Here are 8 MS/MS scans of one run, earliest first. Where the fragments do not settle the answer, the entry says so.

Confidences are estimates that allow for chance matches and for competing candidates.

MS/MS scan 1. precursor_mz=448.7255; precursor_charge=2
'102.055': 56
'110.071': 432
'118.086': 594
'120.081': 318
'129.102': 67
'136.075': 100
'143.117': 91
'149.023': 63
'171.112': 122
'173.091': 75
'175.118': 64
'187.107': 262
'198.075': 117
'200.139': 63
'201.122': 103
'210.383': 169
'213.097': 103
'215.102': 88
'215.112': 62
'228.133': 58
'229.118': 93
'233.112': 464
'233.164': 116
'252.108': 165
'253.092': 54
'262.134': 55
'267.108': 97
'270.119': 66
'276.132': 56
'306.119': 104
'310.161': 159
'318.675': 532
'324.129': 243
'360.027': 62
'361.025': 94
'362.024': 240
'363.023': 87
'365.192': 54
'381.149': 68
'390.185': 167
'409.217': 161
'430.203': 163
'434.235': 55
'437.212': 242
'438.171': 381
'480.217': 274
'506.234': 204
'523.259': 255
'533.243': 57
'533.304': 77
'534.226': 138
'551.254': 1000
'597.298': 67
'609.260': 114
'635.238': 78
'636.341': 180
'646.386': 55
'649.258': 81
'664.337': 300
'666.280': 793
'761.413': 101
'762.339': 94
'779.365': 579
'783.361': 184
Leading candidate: none found

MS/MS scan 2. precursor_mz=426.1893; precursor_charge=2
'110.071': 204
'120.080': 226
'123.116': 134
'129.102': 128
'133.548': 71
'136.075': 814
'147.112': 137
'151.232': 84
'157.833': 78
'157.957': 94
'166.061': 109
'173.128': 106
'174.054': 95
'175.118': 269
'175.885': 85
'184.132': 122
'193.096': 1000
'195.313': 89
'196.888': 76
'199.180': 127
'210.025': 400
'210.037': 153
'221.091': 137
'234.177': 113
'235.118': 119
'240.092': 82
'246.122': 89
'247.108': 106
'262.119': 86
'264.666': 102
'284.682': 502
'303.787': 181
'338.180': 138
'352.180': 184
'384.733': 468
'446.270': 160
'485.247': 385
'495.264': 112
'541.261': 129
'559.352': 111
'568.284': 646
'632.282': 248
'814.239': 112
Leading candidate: no confident match

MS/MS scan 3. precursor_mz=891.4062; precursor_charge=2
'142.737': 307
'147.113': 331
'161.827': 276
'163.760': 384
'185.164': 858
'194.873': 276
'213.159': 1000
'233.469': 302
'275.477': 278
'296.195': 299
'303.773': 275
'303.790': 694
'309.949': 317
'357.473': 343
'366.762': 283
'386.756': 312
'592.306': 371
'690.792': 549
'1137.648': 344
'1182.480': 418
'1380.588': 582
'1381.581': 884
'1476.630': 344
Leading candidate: no reliable match

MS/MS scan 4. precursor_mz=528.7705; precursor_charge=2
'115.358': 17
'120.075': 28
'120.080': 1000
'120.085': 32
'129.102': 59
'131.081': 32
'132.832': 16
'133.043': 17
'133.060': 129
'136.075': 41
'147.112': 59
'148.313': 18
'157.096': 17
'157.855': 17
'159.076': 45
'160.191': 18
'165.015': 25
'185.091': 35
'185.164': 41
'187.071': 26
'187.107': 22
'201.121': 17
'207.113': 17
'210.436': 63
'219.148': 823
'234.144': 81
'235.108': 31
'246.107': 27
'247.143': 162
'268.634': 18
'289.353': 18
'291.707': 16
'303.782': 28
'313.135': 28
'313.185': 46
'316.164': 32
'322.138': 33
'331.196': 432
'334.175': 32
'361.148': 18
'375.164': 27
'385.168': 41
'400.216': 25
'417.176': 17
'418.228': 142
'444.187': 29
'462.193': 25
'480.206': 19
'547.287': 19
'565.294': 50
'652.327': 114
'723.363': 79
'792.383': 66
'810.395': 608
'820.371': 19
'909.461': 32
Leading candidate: FVSASFSPSK
How sure: 99%
Not ruled out: -
Peak annotations: 147.11 -> y1, 234.14 -> y2, 331.20 -> y3, 418.23 -> y4, 565.29 -> y5, 652.33 -> y6, 723.36 -> y7, 810.40 -> y8, 909.46 -> y9, 247.14 -> b2, 334.18 -> b3, 129.10 -> y1-H2O, 313.19 -> y3-H2O, 400.22 -> y4-H2O, 547.29 -> y5-H2O, 792.38 -> y8-H2O, 316.16 -> b3-H2O, 219.15 -> a2, 131.08 -> internal-SA-CO, 157.10 -> internal-SP-CO, 159.08 -> internal-SA, 185.09 -> internal-SP, 187.11 -> internal-VS, 207.11 -> internal-SF-CO, 235.11 -> internal-SF, 246.11 -> internal-SAS, 322.14 -> internal-SFS, 120.08 -> Imm-F

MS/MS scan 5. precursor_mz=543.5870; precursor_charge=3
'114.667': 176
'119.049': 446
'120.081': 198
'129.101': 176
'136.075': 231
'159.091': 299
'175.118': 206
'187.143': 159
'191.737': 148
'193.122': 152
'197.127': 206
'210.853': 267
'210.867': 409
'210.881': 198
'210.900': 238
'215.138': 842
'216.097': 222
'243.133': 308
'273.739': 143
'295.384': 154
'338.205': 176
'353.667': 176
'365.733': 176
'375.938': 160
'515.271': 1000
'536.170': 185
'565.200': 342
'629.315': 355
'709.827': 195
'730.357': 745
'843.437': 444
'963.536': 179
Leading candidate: unidentified

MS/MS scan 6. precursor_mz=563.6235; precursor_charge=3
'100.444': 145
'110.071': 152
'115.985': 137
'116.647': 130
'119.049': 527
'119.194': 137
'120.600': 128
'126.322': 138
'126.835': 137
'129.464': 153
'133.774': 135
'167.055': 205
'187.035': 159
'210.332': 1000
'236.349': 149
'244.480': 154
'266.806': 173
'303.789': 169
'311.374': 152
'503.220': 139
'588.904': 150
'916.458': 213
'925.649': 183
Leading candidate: unassigned

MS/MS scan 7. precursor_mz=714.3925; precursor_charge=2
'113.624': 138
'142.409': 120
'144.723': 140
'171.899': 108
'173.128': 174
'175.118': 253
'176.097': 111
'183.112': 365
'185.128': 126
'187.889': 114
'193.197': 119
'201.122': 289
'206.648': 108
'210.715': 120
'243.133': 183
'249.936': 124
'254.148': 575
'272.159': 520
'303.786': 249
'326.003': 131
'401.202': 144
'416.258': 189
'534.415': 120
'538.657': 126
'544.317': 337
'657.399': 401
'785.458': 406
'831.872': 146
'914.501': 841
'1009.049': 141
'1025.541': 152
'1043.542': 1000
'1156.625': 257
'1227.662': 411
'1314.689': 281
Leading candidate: no reliable match

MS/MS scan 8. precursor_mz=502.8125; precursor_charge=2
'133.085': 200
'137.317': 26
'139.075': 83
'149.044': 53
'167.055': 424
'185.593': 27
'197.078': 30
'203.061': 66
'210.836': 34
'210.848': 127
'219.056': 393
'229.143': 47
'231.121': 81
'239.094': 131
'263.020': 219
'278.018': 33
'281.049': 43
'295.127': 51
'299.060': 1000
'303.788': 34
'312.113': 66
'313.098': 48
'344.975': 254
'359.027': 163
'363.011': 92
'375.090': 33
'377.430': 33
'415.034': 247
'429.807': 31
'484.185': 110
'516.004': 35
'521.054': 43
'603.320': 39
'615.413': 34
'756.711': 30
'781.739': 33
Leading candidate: no peptide assigned

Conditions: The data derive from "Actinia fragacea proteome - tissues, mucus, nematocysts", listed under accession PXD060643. This one is from Actinia fragacea. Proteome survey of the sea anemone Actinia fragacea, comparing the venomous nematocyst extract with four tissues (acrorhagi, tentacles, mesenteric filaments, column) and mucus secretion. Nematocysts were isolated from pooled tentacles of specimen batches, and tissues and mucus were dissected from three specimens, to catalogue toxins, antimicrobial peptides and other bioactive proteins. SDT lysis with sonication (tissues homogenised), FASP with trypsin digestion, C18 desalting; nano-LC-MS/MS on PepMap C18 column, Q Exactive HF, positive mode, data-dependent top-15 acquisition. The protease used was trypsin. Instrument: Q Exactive HF, HCD.